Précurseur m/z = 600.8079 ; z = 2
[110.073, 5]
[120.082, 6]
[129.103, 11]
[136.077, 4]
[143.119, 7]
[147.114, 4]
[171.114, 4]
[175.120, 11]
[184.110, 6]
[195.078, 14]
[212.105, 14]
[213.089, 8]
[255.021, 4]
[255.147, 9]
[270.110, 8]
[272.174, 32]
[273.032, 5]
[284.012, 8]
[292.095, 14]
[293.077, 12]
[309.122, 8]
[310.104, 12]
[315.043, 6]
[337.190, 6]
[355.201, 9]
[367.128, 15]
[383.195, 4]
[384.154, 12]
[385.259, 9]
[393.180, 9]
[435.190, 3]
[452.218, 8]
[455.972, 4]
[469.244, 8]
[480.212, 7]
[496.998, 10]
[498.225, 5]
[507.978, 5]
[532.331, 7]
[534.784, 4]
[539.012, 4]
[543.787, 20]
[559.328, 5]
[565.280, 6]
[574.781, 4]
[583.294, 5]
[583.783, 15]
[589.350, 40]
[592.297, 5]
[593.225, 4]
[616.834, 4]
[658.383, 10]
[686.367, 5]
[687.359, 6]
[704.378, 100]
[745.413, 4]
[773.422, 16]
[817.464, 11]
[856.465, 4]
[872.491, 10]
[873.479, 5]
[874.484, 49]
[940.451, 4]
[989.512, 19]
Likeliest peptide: NPDGIN[Deamidated]GFIPR [50%]; or NPDGIN[Deamidated]GFLPR [50%]
I/L variants: identical fragment masses.
Precursor neutral mass: 1199.601 Da
Annotated peaks for the leading candidate:
120.082: imm F
143.119: GI-CO internal
171.114: GI internal
175.120: y1
184.110: a2
195.078: b2-NH3
212.105: b2
213.089: PD internal
255.147: y2-NH3
270.110: PDG internal
272.174: y2
309.122: b3-H2O
310.104: b3-NH3
367.128: b4-NH3
383.195: PDGI internal
384.154: b4
385.259: y3
480.212: b5-NH3
498.225: PDGIN[Deamidated] internal
532.331: y4
534.784: y10-H2O++
543.787: y10++
589.350: y5
592.297: precursor-NH3++
704.378: y6
817.464: y7
874.484: y8
989.512: y9

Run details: The sample analysed here came from Homo sapiens. Tandem mass spectra were obtained by HCD.